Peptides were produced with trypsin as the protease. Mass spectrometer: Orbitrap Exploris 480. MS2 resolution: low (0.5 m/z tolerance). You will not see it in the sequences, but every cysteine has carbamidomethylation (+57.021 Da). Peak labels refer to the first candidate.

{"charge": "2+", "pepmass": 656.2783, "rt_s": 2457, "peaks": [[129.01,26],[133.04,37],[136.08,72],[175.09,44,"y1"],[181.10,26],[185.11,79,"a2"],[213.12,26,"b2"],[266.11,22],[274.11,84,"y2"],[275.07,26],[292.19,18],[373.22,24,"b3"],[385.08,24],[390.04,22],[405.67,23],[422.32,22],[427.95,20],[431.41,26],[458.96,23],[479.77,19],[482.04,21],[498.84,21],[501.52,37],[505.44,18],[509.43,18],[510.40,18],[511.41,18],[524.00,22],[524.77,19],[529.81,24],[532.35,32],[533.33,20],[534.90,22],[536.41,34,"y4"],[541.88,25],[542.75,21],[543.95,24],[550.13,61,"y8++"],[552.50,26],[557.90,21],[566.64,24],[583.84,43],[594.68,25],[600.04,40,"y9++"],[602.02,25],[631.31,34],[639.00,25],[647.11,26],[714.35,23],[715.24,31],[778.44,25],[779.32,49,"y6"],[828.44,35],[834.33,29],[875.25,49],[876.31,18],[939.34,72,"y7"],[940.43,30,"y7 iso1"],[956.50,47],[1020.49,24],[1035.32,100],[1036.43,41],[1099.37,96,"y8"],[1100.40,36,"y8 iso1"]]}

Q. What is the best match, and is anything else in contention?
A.
* LVCCDQM[Oxidation]DVR (99%)

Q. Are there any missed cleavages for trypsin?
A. Missed sites: 0.

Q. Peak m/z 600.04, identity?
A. You are looking at y9++ at m/z 600.04, which corresponds to the last 9 residues (VCCDQMDVR), charge 2+.